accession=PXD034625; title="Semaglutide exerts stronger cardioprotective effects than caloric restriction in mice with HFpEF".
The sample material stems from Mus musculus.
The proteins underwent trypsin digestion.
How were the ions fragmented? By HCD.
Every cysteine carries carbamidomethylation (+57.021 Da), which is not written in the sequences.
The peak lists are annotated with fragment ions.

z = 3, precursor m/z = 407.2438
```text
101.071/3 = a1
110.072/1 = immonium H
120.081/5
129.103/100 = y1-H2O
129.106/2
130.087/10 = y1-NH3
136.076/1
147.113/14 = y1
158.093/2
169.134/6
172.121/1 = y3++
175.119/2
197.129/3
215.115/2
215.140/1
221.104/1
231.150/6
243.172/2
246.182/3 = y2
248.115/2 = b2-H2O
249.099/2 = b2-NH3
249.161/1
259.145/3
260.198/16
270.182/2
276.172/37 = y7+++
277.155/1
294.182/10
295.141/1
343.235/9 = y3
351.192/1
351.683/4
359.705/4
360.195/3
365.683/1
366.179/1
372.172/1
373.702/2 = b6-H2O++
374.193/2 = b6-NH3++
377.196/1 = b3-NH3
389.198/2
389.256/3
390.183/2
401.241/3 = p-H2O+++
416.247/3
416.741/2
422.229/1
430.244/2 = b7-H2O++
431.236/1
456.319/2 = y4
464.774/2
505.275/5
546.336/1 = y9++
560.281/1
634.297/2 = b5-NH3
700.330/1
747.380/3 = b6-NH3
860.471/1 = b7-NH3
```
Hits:
1. QHKEQLLPVK	0.99
Molecular formula: C55H94N16O15; Calculated monoisotopic mass: 1218.7085 Da; Precursor error: +0.9 ppm; Explained intensity: 65%; Bond coverage: 6 of 9; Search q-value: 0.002; Precursor neutral mass: 1218.710 Da; Stretches of unproven order: H2-K3, E4-L6